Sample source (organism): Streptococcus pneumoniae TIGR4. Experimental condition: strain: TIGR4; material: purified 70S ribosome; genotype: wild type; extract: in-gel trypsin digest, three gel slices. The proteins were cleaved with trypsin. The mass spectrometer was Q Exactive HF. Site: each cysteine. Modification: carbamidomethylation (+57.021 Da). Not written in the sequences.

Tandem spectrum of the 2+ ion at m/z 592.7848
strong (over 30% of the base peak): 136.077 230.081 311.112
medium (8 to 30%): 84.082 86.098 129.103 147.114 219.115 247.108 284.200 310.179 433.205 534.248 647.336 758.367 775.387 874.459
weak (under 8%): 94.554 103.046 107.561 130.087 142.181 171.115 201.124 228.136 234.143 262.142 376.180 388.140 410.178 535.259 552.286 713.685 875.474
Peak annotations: 147.114 = y1 | 262.142 = y2 | 376.180 = y3 | 433.205 = y4 | 534.248 = y5 | 647.336 = y6 | 775.387 = y7 | 874.459 = y8 | 311.112 = b2 | 410.178 = b3 | 129.103 = y1-H2O | 130.087 = y1-NH3 | 758.367 = y7-NH3 | 247.108 = b2-CH4SO | 228.136 = internal-VQ | 84.082 = immonium K-NH3 | 86.098 = immonium L/I | 136.077 = immonium Y
Top candidate: YM[Oxidation]VQLTGNDK
Estimated confidence: 99%
Runners-up: none found
Mods: oxidation on M2
Matched intensity: 59%
Protein: Ascorbate-specific PTS system EIIC component (SP_2129, A0A0H2USF7)
Location: 167-176
Taxon: Streptococcus pneumoniae
Order not shown by the fragments: Y1-M2